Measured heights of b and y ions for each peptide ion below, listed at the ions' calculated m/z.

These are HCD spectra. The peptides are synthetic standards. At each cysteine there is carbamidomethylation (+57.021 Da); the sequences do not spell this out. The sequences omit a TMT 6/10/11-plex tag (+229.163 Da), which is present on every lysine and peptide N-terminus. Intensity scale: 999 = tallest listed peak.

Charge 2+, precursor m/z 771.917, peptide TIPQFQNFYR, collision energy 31
[175.1190, 100] y1+
[331.2179, 310] b1+
[338.1823, 20] y2+
[444.3019, 440] b2+
[485.2507, 20] y3+
[550.2696, 30] y8++
[599.2936, 20] y4+
[606.8116, 10] y9++
[669.4133, 110] b4+
[727.3522, 30] y5+
[816.4817, 80] b5+
[874.4206, 60] y6+
[944.5403, 60] b6+
[1002.4792, 40] y7+
[1058.5833, 60] b7+
[1099.5320, 999] y8+
[1205.6516, 50] b8+
[1212.6160, 150] y9+
[1368.7150, 60] b9+

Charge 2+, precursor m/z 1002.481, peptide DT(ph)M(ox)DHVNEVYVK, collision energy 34
[345.1971, 519] b1+
[376.2757, 999] y1+
[475.3441, 539] y2+
[526.2112, 240] b2+
[608.8480, 40] y8++
[634.2468, 70] b8++
[638.4075, 739] y3+
[737.4759, 290] y4+
[788.2735, 190] b4+
[866.5185, 170] y5+
[925.3324, 40] b5+
[980.5614, 539] y6+
[1079.6299, 200] y7+
[1216.6887, 599] y8+
[1331.7157, 90] y9+
[1478.7511, 50] y10+

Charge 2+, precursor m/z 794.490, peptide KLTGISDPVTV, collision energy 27
[219.1339, 60] y2+
[415.2551, 90] y4+
[486.3363, 40] b5++
[529.8524, 30] b6++
[587.3658, 999] b7++
[635.8922, 170] b8++
[685.4264, 519] b9++
[735.9503, 200] b10++
[801.5599, 10] b3+
[971.6653, 30] b5+
[1058.6974, 20] b6+
[1173.7244, 130] b7+
[1369.8456, 20] b9+

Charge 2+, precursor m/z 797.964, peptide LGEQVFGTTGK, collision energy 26
[343.2543, 500] b1+
[529.3184, 500] b3+
[692.4140, 500] y5+
[756.4453, 999] b5+
[839.4824, 999] y6+
[1252.6735, 500] y10+

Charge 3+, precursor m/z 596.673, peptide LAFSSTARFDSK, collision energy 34
[343.2543, 392] b1+
[376.2757, 202] y1+
[414.2914, 321] b2+
[441.2558, 24] y5++
[463.3078, 999] y2+
[476.7743, 36] y6++
[527.2982, 24] y7++
[532.3085, 202] b8++
[561.3598, 250] b3+
[570.8141, 48] y8++
[578.3347, 428] y3+
[605.8427, 24] b9++
[614.3302, 119] y9++
[648.3918, 202] b4+
[663.3562, 725] b10++
[687.8644, 238] y10++
[706.8722, 48] b11++
[723.3829, 595] y11++
[725.4031, 488] y4+
[735.4238, 214] b5+
[836.4716, 178] b6+
[907.5087, 119] b7+
[1227.6531, 48] y9+
[1374.7214, 24] y10+
[1445.7587, 24] y11+

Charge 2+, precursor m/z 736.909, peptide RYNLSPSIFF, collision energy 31
[166.0863, 100] y1+
[313.1547, 529] y2+
[386.2713, 40] b1+
[432.2505, 90] b5++
[480.7769, 70] b6++
[524.2928, 839] b7++
[580.8349, 999] b8++
[610.3235, 120] y5+
[654.3691, 699] b9++
[663.3776, 270] b3+
[697.3555, 30] y6+
[776.4617, 80] b4+
[863.4937, 300] b5+
[1047.5785, 539] b7+
[1160.6625, 569] b8+
[1307.7310, 60] b9+

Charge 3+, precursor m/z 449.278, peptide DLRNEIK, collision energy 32
[307.6948, 90] b3++
[345.1971, 440] b1+
[364.7163, 40] b4++
[376.2757, 300] y1+
[429.2375, 120] b5++
[444.7769, 20] y5++
[458.2812, 50] b2+
[485.7796, 20] b6++
[489.3598, 170] y2+
[501.3189, 999] y6++
[614.3823, 10] b3+
[618.4024, 50] y3+
[732.4453, 60] y4+

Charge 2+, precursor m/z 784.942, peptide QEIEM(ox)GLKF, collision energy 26
[358.2288, 380] b1+
[487.2714, 569] b2+
[523.3442, 250] y2+
[600.3555, 320] b3+
[693.4497, 280] y4+
[702.4020, 999] b8++
[729.3980, 460] b4+
[840.4851, 230] y5+
[876.4334, 130] b5+
[969.5276, 210] y6+
[1046.5389, 100] b7+
[1082.6117, 200] y7+
[1211.6543, 260] y8+

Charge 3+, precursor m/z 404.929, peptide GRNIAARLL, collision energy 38
[132.1019, 180] y1+
[222.1500, 430] b2++
[245.1860, 100] y2+
[272.1843, 10] y5++
[279.1715, 240] b3++
[287.1917, 120] b1+
[335.7135, 140] b4++
[371.2321, 370] b5++
[406.7506, 360] b6++
[443.2928, 50] b2+
[463.7983, 210] y8++
[472.3242, 480] y4+
[484.8012, 10] b7++
[543.3613, 999] y5+
[557.3357, 40] b3+
[656.4454, 170] y6+
[741.4569, 30] b5+
[770.4883, 100] y7+
[812.4940, 40] b6+

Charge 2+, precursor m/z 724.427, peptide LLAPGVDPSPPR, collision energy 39
[175.1190, 30] y1+
[272.1717, 10] y2+
[343.2543, 250] b1+
[369.2245, 90] y3+
[456.3383, 300] b2+
[527.3754, 320] b3+
[553.3093, 999] y5+
[681.4497, 30] b5+
[780.5181, 20] b6+
[895.5450, 160] b7+
[921.4789, 60] y9+
[992.5160, 30] y10+
[1079.6299, 10] b9+
[1105.6000, 40] y11+

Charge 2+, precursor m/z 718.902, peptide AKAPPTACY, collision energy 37
[182.0812, 70] y1+
[301.2073, 130] b1+
[342.1118, 310] y2+
[413.1489, 20] y3+
[413.7812, 480] b4++
[462.3076, 30] b5++
[512.8314, 999] b6++
[548.3500, 559] b7++
[611.2494, 150] y5+
[628.3653, 210] b8++
[658.4652, 719] b2+
[708.3021, 859] y6+
[729.5023, 739] b3+
[779.3392, 30] y7+
[826.5551, 50] b4+
[1024.6555, 130] b6+
[1095.6926, 90] b7+
[1136.5972, 20] y8+